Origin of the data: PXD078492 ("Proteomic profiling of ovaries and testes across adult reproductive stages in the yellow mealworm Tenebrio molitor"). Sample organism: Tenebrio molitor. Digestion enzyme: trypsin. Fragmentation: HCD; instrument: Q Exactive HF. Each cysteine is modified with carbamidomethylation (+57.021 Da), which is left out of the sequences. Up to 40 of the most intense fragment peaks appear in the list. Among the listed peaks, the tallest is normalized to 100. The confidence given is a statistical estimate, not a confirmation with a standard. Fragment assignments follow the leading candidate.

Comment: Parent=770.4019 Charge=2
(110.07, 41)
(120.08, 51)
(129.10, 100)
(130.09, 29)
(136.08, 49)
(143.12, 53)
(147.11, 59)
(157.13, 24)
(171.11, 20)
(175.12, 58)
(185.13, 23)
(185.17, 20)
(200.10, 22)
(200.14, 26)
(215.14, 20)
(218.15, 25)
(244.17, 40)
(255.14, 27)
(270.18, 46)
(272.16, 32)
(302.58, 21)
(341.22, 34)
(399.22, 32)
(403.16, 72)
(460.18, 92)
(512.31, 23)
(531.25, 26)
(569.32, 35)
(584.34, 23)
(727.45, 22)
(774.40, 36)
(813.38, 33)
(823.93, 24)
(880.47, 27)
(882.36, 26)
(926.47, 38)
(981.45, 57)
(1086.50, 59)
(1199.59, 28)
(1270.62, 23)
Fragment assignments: y1 +R (175.12); y5 (569.32); y7 +ED (813.38); y8 +L (926.47); y9 +C (1086.50); y10 +L (1199.59); y11 +A (1270.62); b3 +GVI (270.18); b4 +A (341.22); a2 (129.10); imm. H (110.07)
Suggested sequence: GVIALCLEDGSIHR (98%)
Elemental formula: C65H110N20O21S
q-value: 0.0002
From protein: Succinate dehydrogenase [ubiquinone] flavoprotein subunit, mitochondrial (GEV33_012372, A0A8J6L3J6)
Observed mass: 1538.789 Da